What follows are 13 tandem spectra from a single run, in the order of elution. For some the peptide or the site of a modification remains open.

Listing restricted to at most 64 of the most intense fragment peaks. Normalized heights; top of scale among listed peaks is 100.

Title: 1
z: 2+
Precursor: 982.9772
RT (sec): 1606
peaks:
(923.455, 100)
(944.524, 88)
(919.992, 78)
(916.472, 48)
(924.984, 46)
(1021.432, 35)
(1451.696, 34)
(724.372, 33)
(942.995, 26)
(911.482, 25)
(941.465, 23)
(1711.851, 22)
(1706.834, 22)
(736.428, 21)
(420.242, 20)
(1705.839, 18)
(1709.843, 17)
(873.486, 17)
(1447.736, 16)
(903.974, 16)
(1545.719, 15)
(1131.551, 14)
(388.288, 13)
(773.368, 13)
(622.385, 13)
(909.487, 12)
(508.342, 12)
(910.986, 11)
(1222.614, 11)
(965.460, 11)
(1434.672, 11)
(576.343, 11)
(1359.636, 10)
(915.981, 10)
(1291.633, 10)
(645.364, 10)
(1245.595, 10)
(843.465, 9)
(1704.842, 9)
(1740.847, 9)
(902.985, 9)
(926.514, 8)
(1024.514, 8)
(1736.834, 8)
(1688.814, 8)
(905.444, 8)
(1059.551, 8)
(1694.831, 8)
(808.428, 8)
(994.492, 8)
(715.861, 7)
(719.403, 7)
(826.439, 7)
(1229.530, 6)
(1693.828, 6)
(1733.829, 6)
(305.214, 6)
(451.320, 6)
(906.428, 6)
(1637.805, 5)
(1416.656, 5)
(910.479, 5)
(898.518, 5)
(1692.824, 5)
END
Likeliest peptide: [+304.2071]-DRS[+79.9663]YDAHNNGK[+304.2071], 0.99
Mods: a TMTpro tag on the N-terminus, phosphorylation on S3 and a TMTpro tag on K11
Chemical formula: C67[13C]14H128N21[15N]4O29P
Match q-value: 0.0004
Precursor neutral mass: 1963.940 Da
Peak annotations: y1 +K[+304.2071] at 451.320, y2 +G at 508.342, y3 +N at 622.385, y4 +N at 736.428, y5 +H at 873.486, y6 +A at 944.524, y7 +D at 1059.551, y8 +Y at 1222.614, y10 +RS[+79.9663] at 1545.719, y10^2 at 773.368, b1 +[+304.2071]-D at 420.242, b2 +R at 576.343, b5 +S[+79.9663]YD at 1021.432, b7 +AH at 1229.530, y4-NH3 at 719.403, y9-H3PO4 at 1291.633, y10-H3PO4 at 1447.736, y10-H3PO4^2 at 724.372, b3-H3PO4 at 645.364, b4-H3PO4 at 808.428, b5-H3PO4 at 923.455, b6-H3PO4 at 994.492, b7-H3PO4 at 1131.551, b8-H3PO4 at 1245.595, b9-H3PO4 at 1359.636, b10-H3PO4 at 1416.656, tag ion at 305.214

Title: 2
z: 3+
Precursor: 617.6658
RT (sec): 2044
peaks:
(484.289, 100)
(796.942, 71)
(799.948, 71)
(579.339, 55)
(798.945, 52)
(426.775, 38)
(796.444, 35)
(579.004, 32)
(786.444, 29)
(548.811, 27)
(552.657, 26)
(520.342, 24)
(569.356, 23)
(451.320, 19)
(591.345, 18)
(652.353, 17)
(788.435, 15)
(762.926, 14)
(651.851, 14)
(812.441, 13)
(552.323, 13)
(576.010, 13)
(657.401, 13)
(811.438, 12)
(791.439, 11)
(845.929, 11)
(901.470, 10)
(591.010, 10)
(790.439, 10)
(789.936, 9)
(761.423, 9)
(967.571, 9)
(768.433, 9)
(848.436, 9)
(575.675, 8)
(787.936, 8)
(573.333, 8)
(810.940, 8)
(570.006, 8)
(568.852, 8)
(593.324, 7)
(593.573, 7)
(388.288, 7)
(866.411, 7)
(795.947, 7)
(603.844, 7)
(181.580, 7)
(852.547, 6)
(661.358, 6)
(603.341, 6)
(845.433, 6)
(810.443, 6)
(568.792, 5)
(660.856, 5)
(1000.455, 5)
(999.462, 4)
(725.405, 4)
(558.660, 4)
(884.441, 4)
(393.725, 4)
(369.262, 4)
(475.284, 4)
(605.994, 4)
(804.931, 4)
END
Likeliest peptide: [+304.2071]-K[+304.2071]DDEHS[+79.9663]K[+304.2071], 0.99
Mods: a TMTpro tag on the N-terminus, a TMTpro tag on K1, phosphorylation on S6 and a TMTpro tag on K7
Chemical formula: C58[13C]21H131N14[15N]6O27P
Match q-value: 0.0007
Precursor neutral mass: 1849.976 Da
Peak annotations: y1 +K[+304.2071] at 451.320, b1^2 +[+304.2071]-K[+304.2071] at 369.262, b2 +D at 852.547, b2^2 at 426.775, b3 +D at 967.571, b3^2 at 484.289, b4^2 +E at 548.811, y2-H3PO4 at 520.342, y3-H3PO4 at 657.401, y4-H3PO4 at 786.444, y4-H2O at 866.411, y4-H3PO4^2 at 393.725, y5-H3PO4 at 901.470, b3-H2O^2 at 475.284, b6-H3PO4^2 at 651.851, b6-H3PO4^2+i at 652.353

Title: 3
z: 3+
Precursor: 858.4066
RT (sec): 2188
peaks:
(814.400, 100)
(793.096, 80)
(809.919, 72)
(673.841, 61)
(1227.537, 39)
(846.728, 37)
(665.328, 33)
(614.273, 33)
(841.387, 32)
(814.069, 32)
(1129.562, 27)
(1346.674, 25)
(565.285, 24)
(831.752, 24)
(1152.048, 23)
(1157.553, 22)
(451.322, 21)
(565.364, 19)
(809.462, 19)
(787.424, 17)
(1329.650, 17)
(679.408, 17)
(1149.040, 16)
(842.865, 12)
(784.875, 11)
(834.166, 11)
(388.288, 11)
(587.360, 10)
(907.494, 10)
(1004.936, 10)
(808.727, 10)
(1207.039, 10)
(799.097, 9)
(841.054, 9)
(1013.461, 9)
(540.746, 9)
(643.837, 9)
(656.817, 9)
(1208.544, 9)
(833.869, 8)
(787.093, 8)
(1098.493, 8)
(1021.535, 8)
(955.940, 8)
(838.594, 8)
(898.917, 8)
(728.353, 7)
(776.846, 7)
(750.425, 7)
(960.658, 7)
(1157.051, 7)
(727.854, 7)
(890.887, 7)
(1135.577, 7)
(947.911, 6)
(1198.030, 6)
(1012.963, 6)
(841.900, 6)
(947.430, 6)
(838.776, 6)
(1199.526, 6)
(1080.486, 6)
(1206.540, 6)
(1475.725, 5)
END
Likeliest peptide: [+304.2071]-GRS[+79.9663]YSYEPNNNNNNNK[+304.2071], 0.85; or [+304.2071]-GRSYS[+79.9663]YEPNNNNNNNK[+304.2071], 0.15
Same sequence; the site is what is uncertain.
Mods: a TMTpro tag on the N-terminus, phosphorylation on S3 and a TMTpro tag on K16
Chemical formula: C92[13C]14H164N29[15N]4O39P
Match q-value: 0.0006
Precursor neutral mass: 2572.198 Da
Peak annotations, taking the likeliest candidate: y1 +K[+304.2071] at 451.322, y2 +N at 565.364, y3 +N at 679.408, y5 +NN at 907.494, y6 +N at 1021.535, y7 +N at 1135.577, y9 +PN at 1346.674, y9^2 at 673.841, y10 +E at 1475.725, b6 at 1098.493, b7 +E at 1227.537, b7^2 at 614.273, b10^2 +PNN at 776.846, b11^2 +N at 833.869, b12^2 +N at 890.887, b13^2 +N at 947.911, b14^2 +N at 1004.936, y9-NH3 at 1329.650, y9-NH3^2 at 665.328, b3-H3PO4 at 587.360, b4-H3PO4 at 750.425, b6-H2O at 1080.486, b6-H2O^2 at 540.746, b7-H3PO4 at 1129.562, b7-H3PO4^2 at 565.285, b10-H3PO4^2 at 727.854, b11-H3PO4^2 at 784.875, b12-H3PO4^2 at 841.900, b13-H3PO4^2 at 898.917, b14-H3PO4^2 at 955.940, b15-H3PO4^2 at 1012.963, b10-H3PO4^2+i at 728.353, b15-H3PO4^2+i at 1013.461

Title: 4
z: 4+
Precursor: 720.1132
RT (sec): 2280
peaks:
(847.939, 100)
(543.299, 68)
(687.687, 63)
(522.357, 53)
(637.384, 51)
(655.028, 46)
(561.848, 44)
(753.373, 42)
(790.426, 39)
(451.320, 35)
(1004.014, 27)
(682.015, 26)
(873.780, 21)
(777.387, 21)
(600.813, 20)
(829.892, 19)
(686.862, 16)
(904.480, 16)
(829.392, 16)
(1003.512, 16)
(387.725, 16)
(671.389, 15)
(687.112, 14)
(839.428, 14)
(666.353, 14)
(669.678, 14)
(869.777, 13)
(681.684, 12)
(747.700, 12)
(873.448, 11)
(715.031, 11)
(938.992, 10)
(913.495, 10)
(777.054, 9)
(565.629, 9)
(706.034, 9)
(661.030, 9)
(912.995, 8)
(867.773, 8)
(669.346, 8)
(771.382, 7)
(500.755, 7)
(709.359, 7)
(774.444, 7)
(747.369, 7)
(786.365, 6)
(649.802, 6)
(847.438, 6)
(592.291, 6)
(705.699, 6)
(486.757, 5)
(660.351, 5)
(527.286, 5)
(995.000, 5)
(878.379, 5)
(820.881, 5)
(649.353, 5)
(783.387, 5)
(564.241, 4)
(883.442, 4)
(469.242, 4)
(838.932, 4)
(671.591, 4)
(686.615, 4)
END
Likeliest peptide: [+304.2071]-RK[+304.2071]NDNNNDDIS[+79.9663]EHDAK[+304.2071], 0.99
Mods: a TMTpro tag on the N-terminus, a TMTpro tag on K2, phosphorylation on S11 and a TMTpro tag on K16
Chemical formula: C97[13C]21H193N30[15N]6O44P
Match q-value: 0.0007
Precursor neutral mass: 2876.424 Da
Peak annotations: y1 +K[+304.2071] at 451.320, y2 +A at 522.357, y3 +D at 637.384, y4 +H at 774.444, y4^2 at 387.725, y7^2 +IS[+79.9663]E at 592.291, y8^2 +D at 649.802, y12^2 at 878.379, b4^2 at 561.848, b8^2 at 790.426, b8^3 at 527.286, b9^2 +D at 847.939, b9^3 at 565.629, b10^2 +I at 904.480, y6-H3PO4^2 at 486.757, y7-H3PO4^2 at 543.299, y8-H3PO4^2 at 600.813, y12-H3PO4^2 at 829.392, b9-H2O^2 at 838.932, b9-NH3^2 at 839.428, b11-H3PO4^2 at 938.992, b12-H3PO4^2 at 1003.512, y12-H3PO4^2+i at 829.892, b12-H3PO4^2+i at 1004.014

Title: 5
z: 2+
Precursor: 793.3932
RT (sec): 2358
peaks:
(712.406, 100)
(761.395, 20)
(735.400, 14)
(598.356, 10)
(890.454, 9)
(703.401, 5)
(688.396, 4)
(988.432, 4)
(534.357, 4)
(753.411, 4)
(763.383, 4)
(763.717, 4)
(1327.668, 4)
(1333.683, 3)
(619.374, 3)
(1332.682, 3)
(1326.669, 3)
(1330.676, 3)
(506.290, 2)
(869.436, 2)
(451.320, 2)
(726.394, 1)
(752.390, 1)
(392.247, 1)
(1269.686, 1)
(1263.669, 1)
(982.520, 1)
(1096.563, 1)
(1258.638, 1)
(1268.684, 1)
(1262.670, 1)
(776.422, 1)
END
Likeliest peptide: [+304.2071]-SNIS[+79.9663]SDM[+15.9949]K[+304.2071], 0.80; or [+304.2071]-SNISS[+79.9663]DM[+15.9949]K[+304.2071], 0.20
Same sequence; the site is what is uncertain.
Precursor neutral mass: 1584.772 Da
Peak annotations, taking the likeliest candidate: y1 +K[+304.2071] at 451.320, y2 +M[+15.9949] at 598.356, b1 +[+304.2071]-S at 392.247, b2 +N at 506.290, b3 +I at 619.374, b6 +S[+79.9663]SD at 988.432, y2-CH4SO at 534.357, y5-H3PO4 at 869.436, y6-H3PO4 at 982.520, y7-H3PO4 at 1096.563, b4-H3PO4 at 688.396, b6-H3PO4 at 890.454, p-CH4SO^2 at 761.395

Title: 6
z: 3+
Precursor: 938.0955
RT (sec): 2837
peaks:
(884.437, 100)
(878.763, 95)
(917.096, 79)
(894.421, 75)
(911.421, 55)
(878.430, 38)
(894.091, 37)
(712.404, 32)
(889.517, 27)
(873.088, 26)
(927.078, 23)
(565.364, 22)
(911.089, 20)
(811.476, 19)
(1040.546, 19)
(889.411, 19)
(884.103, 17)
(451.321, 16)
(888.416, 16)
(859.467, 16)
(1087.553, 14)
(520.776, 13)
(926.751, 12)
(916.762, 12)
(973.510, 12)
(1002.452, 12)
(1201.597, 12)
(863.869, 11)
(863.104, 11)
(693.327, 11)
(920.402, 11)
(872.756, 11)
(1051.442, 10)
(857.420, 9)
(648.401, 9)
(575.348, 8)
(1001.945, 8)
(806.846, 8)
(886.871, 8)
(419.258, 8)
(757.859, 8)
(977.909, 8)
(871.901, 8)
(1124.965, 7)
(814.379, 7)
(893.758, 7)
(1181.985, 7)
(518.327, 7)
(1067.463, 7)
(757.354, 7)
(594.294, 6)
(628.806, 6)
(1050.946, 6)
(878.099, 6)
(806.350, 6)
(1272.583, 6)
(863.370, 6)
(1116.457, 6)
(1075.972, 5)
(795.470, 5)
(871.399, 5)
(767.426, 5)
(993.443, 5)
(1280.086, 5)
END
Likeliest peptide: [+304.2071]-NVGHVNDM[+15.9949]S[+79.9663]EQNNNFM[+15.9949]NK[+304.2071], 0.99
Mods: a TMTpro tag on the N-terminus, oxidation on M8, phosphorylation on S9, oxidation on M16 and a TMTpro tag on K18
Chemical formula: C100[13C]14H181N30[15N]4O42PS2
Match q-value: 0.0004
Precursor neutral mass: 2811.265 Da
Peak annotations: y1 +K[+304.2071] at 451.321, y2 +N at 565.364, y4 +FM[+15.9949] at 859.467, y5 +N at 973.510, y6 +N at 1087.553, y7 +N at 1201.597, y11^2 at 886.871, b1 +[+304.2071]-N at 419.258, b2 +V at 518.327, b3 +G at 575.348, b4 +H at 712.404, b5 +V at 811.476, b7 +ND at 1040.546, b7^2 at 520.776, b8^2 +M[+15.9949] at 594.294, b11^2 +S[+79.9663]EQ at 806.350, b12^2 +N at 863.370, b15^2 +NNF at 1050.946, y3-CH4SO at 648.401, y4-CH4SO at 795.470, b9-H3PO4^2 at 628.806, b10-H3PO4^2 at 693.327, b11-H3PO4^2 at 757.354, b12-H3PO4^2 at 814.379, b13-H3PO4^2 at 871.399, p-CH4SO^3 at 916.762, b11-H3PO4^2+i at 757.859, b11^2+i at 806.846, b12^2+i at 863.869, b13-H3PO4^2+i at 871.901, b15^2+i at 1051.442

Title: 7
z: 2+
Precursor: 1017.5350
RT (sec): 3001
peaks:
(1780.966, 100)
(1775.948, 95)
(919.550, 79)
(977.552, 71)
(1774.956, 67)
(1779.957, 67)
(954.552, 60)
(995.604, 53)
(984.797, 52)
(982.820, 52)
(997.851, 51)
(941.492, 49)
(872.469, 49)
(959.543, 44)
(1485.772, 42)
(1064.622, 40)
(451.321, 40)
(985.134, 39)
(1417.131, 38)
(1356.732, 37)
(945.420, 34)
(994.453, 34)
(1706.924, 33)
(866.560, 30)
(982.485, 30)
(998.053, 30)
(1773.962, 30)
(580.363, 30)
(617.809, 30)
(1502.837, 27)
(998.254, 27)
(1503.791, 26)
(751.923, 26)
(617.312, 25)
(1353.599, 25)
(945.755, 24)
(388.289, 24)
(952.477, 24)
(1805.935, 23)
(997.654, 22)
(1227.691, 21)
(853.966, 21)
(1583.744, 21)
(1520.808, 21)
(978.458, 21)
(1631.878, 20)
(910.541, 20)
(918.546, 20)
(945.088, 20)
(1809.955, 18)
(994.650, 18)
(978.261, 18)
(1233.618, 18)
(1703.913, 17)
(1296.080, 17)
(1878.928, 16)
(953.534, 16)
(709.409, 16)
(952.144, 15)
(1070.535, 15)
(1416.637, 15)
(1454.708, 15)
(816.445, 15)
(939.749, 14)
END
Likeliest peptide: [+304.2071]-EK[+304.2071]ES[+79.9663]YEEK[+304.2071], 0.99
Mods: a TMTpro tag on the N-terminus, a TMTpro tag on K2, phosphorylation on S4 and a TMTpro tag on K8
Chemical formula: C68[13C]21H144N13[15N]6O31P
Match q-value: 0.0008
Precursor neutral mass: 2033.055 Da
Peak annotations: y1 +K[+304.2071] at 451.321, y2 +E at 580.363, y3 +E at 709.409, y4 +Y at 872.469, b2 +[+304.2071]-EK[+304.2071] at 866.560, b3 +E at 995.604, b6 +S[+79.9663]YE at 1454.708, b7 +E at 1583.744, y5-H3PO4 at 941.492, y6-H3PO4 at 1070.535, y7-H3PO4 at 1502.837, y7-H3PO4^2 at 751.923, b4-H3PO4 at 1064.622, b5-H3PO4 at 1227.691, b6-H3PO4 at 1356.732, b7-H3PO4 at 1485.772

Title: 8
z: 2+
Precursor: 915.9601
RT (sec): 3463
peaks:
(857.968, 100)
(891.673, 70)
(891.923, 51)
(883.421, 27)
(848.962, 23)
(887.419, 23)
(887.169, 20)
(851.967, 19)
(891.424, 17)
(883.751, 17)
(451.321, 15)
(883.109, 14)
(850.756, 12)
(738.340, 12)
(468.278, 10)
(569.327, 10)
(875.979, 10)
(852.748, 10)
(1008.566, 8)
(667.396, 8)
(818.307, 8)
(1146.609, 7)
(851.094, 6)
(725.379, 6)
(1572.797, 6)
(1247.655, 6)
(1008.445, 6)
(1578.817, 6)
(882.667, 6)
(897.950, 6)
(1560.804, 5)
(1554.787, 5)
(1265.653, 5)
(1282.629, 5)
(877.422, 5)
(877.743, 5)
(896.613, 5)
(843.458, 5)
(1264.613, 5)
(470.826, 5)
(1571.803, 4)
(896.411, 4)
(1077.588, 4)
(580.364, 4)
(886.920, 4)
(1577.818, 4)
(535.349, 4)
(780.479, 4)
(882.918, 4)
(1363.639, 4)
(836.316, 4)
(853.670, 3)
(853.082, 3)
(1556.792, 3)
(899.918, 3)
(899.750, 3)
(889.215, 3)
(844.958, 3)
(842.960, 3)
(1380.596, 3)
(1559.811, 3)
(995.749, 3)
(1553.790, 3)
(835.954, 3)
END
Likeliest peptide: [+304.2071]-YTSS[+79.9663]NNLSEK[+304.2071], 0.70; or [+304.2071]-YTS[+79.9663]SNNLSEK[+304.2071], 0.15
Same sequence; the site is what is uncertain.
Precursor neutral mass: 1829.906 Da
Peak annotations, taking the likeliest candidate: y1 +K[+304.2071] at 451.321, y2 +E at 580.364, y3 +S at 667.396, y4 +L at 780.479, y6 +NN at 1008.566, y9 +TSS[+79.9663] at 1363.639, b1 +[+304.2071]-Y at 468.278, b2 +T at 569.327, b9 at 1380.596, y7-H3PO4 at 1077.588, b4-H3PO4 at 725.379, b9-H3PO4 at 1282.629

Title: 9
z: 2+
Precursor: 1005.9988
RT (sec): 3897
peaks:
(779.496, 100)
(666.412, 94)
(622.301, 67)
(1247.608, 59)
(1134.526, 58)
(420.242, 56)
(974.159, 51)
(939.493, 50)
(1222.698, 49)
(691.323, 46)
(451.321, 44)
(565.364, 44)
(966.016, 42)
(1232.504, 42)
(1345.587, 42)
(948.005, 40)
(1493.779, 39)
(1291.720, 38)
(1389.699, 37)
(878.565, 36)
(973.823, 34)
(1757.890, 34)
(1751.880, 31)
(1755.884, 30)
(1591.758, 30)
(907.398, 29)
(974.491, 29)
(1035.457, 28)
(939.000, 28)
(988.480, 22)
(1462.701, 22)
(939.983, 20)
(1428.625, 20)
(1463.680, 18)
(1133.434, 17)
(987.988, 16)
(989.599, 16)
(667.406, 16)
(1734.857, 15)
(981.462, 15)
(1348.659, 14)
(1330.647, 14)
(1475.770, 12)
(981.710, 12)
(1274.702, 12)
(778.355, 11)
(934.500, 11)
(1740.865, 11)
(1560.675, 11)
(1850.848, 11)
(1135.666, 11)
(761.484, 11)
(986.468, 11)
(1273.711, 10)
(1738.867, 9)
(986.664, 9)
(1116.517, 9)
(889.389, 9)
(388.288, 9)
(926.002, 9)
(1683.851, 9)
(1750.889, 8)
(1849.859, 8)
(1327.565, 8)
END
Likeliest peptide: [+304.2071]-DSDS[+79.9663]SEQVLTNK[+304.2071], 0.80; or [+304.2071]-DSDSS[+79.9663]EQVLTNK[+304.2071], 0.20
Same sequence; the site is what is uncertain.
Precursor neutral mass: 2009.983 Da
Peak annotations, taking the likeliest candidate: y1 +K[+304.2071] at 451.321, y2 +N at 565.364, y3 +T at 666.412, y4 +L at 779.496, y5 +V at 878.565, y7 +EQ at 1135.666, y8 +S at 1222.698, y9 +S[+79.9663] at 1389.699, y11 +SD at 1591.758, b1 +[+304.2071]-D at 420.242, b3 +SD at 622.301, b7 at 1133.434, b8 +V at 1232.504, b9 +L at 1345.587, b11 +TN at 1560.675, y4-H2O at 761.484, y6-NH3 at 989.599, y9-H3PO4 at 1291.720, y11-H3PO4 at 1493.779, b4-H3PO4 at 691.323, b5-H3PO4 at 778.355, b6-H3PO4 at 907.398, b7-H3PO4 at 1035.457, b8-H3PO4 at 1134.526, b9-H3PO4 at 1247.608, b9-H2O at 1327.565, b10-H3PO4 at 1348.659, b10-H2O at 1428.625, b11-H3PO4 at 1462.701

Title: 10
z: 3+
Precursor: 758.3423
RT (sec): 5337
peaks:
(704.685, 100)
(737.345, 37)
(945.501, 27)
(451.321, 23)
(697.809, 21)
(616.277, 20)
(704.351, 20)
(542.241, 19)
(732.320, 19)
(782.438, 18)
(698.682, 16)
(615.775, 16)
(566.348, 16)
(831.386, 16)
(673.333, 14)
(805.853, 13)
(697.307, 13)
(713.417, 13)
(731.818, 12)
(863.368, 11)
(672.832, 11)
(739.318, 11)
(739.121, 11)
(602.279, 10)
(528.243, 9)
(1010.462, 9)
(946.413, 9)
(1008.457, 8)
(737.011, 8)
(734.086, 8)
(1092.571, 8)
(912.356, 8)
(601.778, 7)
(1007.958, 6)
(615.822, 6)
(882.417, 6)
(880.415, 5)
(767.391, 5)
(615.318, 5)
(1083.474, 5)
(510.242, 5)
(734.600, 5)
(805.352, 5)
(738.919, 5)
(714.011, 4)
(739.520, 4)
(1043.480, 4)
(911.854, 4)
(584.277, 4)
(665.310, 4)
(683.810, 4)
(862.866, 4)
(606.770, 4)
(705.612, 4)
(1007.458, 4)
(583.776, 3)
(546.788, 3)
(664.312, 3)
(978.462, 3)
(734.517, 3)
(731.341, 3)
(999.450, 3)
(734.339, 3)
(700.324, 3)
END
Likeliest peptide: [+304.2071]-TYM[+15.9949]DDHFYS[+79.9663]FDK[+304.2071], 0.99
Mods: a TMTpro tag on the N-terminus, oxidation on M3, phosphorylation on S9 and a TMTpro tag on K12
Chemical formula: C88[13C]14H144N17[15N]4O33PS
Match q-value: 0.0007
Precursor neutral mass: 2272.005 Da
Peak annotations: y1 +K[+304.2071] at 451.321, y2 +D at 566.348, y3 +F at 713.417, y4 +S[+79.9663] at 880.415, y5 +Y at 1043.480, y7^2 +HF at 664.312, b4 at 831.386, b5 +D at 946.413, b6 +H at 1083.474, b6^2 at 542.241, b7^2 +F at 615.775, b8^2 +Y at 697.307, b11^2 +S[+79.9663]FD at 911.854, y4-H3PO4 at 782.438, y5-H3PO4 at 945.501, y6-H3PO4 at 1092.571, y6-H3PO4^2 at 546.788, y7-H3PO4^2 at 615.318, y8-H3PO4^2 at 672.832, b4-CH4SO at 767.391, b5-CH4SO at 882.417, b7-H2O^2 at 606.770, b9-H3PO4^2 at 731.818, b10-H3PO4^2 at 805.352, b11-H3PO4^2 at 862.866, p-CH4SO^3 at 737.011, y7-H3PO4^2+i at 615.822, b7^2+i at 616.277, y8-H3PO4^2+i at 673.333, b8^2+i at 697.809, b9-H3PO4^2+i at 732.320, b11^2+i at 912.356

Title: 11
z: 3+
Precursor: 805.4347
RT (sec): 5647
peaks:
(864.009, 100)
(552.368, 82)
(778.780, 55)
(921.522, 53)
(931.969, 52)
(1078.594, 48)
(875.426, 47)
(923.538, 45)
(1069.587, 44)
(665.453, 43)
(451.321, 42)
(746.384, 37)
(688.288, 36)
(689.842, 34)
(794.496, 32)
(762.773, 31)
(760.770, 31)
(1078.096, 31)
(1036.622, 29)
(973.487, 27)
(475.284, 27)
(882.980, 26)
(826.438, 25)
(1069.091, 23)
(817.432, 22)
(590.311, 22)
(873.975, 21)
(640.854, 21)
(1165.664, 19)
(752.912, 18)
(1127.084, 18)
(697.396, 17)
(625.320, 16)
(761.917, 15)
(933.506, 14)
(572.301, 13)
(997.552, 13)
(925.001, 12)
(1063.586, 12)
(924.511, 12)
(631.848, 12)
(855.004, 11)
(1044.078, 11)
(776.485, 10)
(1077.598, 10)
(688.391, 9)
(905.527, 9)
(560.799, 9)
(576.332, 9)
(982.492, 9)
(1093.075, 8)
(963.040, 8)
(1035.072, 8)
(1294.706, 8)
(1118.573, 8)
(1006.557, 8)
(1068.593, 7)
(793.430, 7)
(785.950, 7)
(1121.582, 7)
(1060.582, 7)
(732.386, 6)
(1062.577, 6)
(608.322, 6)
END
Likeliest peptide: [+304.2071]-S[+79.9663]TDK[+304.2071]EEIEELTK[+304.2071], 0.65; or [+304.2071]-ST[+79.9663]DK[+304.2071]EEIEELTK[+304.2071], 0.30
Same sequence; the site is what is uncertain.
Precursor neutral mass: 2413.282 Da
Peak annotations, taking the likeliest candidate: y1 +K[+304.2071] at 451.321, y2 +T at 552.368, y3 +L at 665.453, y4 +E at 794.496, y5 +E at 923.538, y6 +I at 1036.622, y7 +E at 1165.664, y8 +E at 1294.706, y9^2 +K[+304.2071] at 864.009, y10^2 +D at 921.522, b3 +[+304.2071]-S[+79.9663]TD at 688.288, b4^2 +K[+304.2071] at 560.799, b5^2 +E at 625.320, b6^2 +E at 689.842, b7^2 +I at 746.384, b9^2 +EE at 875.426, b10^2 +L at 931.969, b11^2 +T at 982.492, y4-H2O at 776.485, y5-H2O at 905.527, y9-H2O^2 at 855.004, y11-H2O^2 at 963.040, b2-H3PO4 at 475.284, b3-H3PO4 at 590.311, b5-H3PO4^2 at 576.332, b6-H3PO4^2 at 640.854, b7-H3PO4^2 at 697.396, b8-H3PO4^2 at 761.917, b9-H3PO4^2 at 826.438, b10-H3PO4^2 at 882.980, b11-H3PO4^2 at 933.506, b11-H2O^2 at 973.487

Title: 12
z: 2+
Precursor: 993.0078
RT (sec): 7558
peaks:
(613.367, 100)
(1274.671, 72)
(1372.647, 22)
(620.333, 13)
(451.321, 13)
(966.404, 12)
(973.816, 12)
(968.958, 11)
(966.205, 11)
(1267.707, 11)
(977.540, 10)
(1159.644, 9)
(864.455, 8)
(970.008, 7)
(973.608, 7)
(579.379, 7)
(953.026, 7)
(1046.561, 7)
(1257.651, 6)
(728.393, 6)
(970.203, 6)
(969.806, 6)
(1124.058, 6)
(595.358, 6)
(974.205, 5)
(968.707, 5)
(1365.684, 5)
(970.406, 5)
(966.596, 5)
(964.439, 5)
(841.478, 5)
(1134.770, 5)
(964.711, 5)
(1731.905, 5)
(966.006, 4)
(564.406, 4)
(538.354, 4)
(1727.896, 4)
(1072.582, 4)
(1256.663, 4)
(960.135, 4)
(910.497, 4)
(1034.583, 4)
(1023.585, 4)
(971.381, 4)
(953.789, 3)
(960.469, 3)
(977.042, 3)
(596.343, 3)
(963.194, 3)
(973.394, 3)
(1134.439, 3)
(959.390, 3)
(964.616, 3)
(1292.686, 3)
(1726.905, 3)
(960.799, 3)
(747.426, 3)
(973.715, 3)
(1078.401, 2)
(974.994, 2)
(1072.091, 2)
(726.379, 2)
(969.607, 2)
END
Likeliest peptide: [+304.2071]-SNNPFLS[+79.9663]IDPIVER, 0.90
Mods: a TMTpro tag on the N-terminus and phosphorylation on S7
Chemical formula: C79[13C]7H139N20[15N]2O29P
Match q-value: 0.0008
Precursor neutral mass: 1984.001 Da
Peak annotations: y5 at 613.367, y6 +D at 728.393, y7 +I at 841.478, y11 at 1365.684, b3 +[+304.2071]-SNN at 620.333, b5 +PF at 864.455, b6 +L at 977.540, b9 +S[+79.9663]ID at 1372.647, y5-H2O at 595.358, y5-NH3 at 596.343, y8-H3PO4 at 910.497, y9-H3PO4 at 1023.585, y11-H3PO4 at 1267.707, b7-H3PO4 at 1046.561, b8-H3PO4 at 1159.644, b9-H3PO4 at 1274.671

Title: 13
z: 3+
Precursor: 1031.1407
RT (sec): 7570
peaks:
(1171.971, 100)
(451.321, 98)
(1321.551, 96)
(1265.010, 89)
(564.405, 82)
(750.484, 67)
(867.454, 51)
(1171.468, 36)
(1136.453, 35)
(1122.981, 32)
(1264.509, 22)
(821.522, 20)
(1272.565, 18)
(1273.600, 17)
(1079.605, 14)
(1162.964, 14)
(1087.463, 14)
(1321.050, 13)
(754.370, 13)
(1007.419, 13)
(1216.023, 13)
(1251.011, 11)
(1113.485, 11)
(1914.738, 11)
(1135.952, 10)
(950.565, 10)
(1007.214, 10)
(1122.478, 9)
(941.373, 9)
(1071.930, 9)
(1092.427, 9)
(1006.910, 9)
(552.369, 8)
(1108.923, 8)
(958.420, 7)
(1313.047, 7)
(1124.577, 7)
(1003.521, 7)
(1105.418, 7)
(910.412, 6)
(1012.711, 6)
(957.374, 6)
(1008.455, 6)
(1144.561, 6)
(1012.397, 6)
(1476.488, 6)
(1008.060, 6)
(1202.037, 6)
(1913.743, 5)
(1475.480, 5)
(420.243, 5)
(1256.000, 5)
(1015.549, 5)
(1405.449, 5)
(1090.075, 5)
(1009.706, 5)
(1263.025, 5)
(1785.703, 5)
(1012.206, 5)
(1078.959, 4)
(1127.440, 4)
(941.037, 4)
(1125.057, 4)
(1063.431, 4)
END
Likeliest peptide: [+304.2071]-DGNYIYNES[+79.9663]DNDEVEEAWLK[+304.2071], 0.95
Mods: a TMTpro tag on the N-terminus, phosphorylation on S9 and a TMTpro tag on K20
Chemical formula: C120[13C]14H198N27[15N]4O50P
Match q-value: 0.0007
Precursor neutral mass: 3090.400 Da
Peak annotations: y1 +K[+304.2071] at 451.321, y2 +L at 564.405, y3 +W at 750.484, y4 +A at 821.522, y5 +E at 950.565, y6 +E at 1079.605, b1 +[+304.2071]-D at 420.243, b4 +GNY at 754.370, b5 +I at 867.454, b7 +YN at 1144.561, b8 +E at 1273.600, b13 at 1913.743, b13+i at 1914.738

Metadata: The sample is from Plasmodium falciparum 3D7. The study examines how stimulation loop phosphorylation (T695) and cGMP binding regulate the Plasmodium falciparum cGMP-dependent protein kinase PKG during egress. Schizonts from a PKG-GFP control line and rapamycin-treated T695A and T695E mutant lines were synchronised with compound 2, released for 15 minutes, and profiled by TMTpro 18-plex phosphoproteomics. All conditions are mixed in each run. Experimental condition: strain: 3D7; material: schizonts; treatment: compound 2 for 2 h then washout for 15 min; extract: phosphopeptides (SMOAC TiO2 and Fe-NTA), high pH reversed-phase fraction; tmt mix: PKG-GFP control, pkg T695A and pkg T695E lines (rapamycin treated), 3 biological x 2 technical replicates; fraction: 4. Proteins were proteolysed with trypsin. MS/MS on Orbitrap Eclipse, fragmentation by CID.